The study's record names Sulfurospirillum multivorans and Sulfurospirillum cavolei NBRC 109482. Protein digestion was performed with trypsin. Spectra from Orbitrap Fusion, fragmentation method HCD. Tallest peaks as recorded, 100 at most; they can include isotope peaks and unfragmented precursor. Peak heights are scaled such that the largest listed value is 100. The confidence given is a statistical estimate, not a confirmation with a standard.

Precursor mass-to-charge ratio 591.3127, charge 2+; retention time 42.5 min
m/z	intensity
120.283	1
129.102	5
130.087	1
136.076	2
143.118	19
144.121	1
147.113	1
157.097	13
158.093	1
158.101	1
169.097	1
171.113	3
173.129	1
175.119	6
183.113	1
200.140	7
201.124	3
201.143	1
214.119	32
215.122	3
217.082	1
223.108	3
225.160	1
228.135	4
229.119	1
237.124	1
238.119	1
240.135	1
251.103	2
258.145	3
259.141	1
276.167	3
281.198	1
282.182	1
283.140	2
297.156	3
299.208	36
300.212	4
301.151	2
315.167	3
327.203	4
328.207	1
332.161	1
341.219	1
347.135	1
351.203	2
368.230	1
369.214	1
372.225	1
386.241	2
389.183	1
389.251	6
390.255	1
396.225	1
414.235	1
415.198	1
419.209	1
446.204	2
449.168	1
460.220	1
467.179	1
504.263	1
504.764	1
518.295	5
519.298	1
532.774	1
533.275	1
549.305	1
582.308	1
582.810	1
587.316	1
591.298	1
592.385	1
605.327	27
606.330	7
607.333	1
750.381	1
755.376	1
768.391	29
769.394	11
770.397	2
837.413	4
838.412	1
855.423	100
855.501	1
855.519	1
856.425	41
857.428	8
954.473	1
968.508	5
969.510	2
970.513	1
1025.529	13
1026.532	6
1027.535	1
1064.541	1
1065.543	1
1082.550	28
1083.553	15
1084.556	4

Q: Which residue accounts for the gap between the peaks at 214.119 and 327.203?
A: Difference 113.084, in line with leucine or isoleucine (L/I) (residue mass 113.084).

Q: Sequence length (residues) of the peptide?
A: It contains 11 residues.

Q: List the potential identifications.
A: VGGISYSELTR
Probability correct: 0.99
Close rivals: none in contention

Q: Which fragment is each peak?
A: 175.119 y1, 276.167 y2, 389.251 y3, 518.295 y4, 605.327 y5, 768.391 y6, 855.423 y7, 968.508 y8, 1025.529 y9, 1082.550 y10, 157.097 b2, 214.119 b3, 327.203 b4, 414.235 b5, 158.093 y1-NH3, 259.141 y2-NH3, 372.225 y3-NH3, 587.316 y5-H2O, 750.381 y6-H2O, 837.413 y7-H2O, 419.209 y7-H2O^2, 504.263 y9-H2O^2, 1064.541 y10-H2O, 532.774 y10-H2O^2, 396.225 b5-H2O, 129.102 a2, 299.208 a4, 386.241 a5, 582.308 parent-H2O^2, 143.118 internal GI-CO, 171.113 internal GI, 173.129 internal IS-CO, 183.113 internal IS-H2O, 201.124 internal IS, 217.082 internal SE, 223.108 internal SY-CO, 228.135 internal GGI, 240.135 internal GIS-H2O, 251.103 internal SY, 258.145 internal GIS, 315.167 internal GGIS, 467.179 internal SYSE, 136.076 imm. Y, 144.121 internal GI-CO isotope, 158.101 b2 isotope, 215.122 b3 isotope, 300.212 a4 isotope, 328.207 b4 isotope, 390.255 y3 isotope, 504.764 y9-H2O^2 isotope, 519.298 y4 isotope, 533.275 y10-H2O^2 isotope, 582.810 parent-H2O^2 isotope, 606.330 y5 isotope, 607.333 y5 2nd isotope, 769.394 y6 isotope, 770.397 y6 2nd isotope, 838.412 y7-H2O isotope, 856.425 y7 isotope, 857.428 y7 2nd isotope, 969.510 y8 isotope, 970.513 y8 2nd isotope, 1026.532 y9 isotope, 1027.535 y9 2nd isotope, 1065.543 y10-H2O isotope, 1083.553 y10 isotope, 1084.556 y10 2nd isotope

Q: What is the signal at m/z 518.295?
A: The signal at m/z 518.295 is annotated y4: the last 4 residues (ELTR), charge 1+.

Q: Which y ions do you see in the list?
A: y1, y2, y3, y4, y5, y6, y7, y8, y9 and y10.

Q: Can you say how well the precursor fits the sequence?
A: Calculated m/z: 591.3117; error: +1.7 ppm.